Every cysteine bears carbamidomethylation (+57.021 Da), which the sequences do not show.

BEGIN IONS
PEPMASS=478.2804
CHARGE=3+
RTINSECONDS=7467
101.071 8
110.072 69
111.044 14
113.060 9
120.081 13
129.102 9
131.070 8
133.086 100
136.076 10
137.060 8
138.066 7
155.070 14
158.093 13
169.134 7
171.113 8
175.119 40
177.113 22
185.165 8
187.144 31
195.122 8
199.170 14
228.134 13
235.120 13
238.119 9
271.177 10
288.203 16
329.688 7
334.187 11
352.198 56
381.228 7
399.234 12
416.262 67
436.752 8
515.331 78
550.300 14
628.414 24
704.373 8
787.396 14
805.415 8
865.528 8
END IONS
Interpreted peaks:
y4: 515.331
H immonium: 110.072
y3: 416.262
b3: 352.198
y1: 175.119
a2: 187.144
y5: 628.414
y2: 288.203
b5: 550.300
internal-HP: 235.120
y1-NH3: 158.093
internal-VQ: 228.134
y3-NH3: 399.234
b3-H2O: 334.187
y2-NH3: 271.177
y8-H2O: 865.528
b8: 805.415
b7: 704.373
Q immonium: 101.071
Top candidate: TLHPTPGTLVQLR
Match confidence: 0.99
Error: -0.3 ppm
Matched intensity: 62%
Bonds covered: 8 of 12
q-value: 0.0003
Order not fixed by the main ion series: T1-H3, P4-T5, P6-G7

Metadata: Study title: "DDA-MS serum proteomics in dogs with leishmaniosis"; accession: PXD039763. Sample organism: Canis lupus familiaris. Experimental condition: material: serum; extract: SCX elution 100 mM NH4HCO3. The peptides come from proteins digested with trypsin. Instrument: Q Exactive.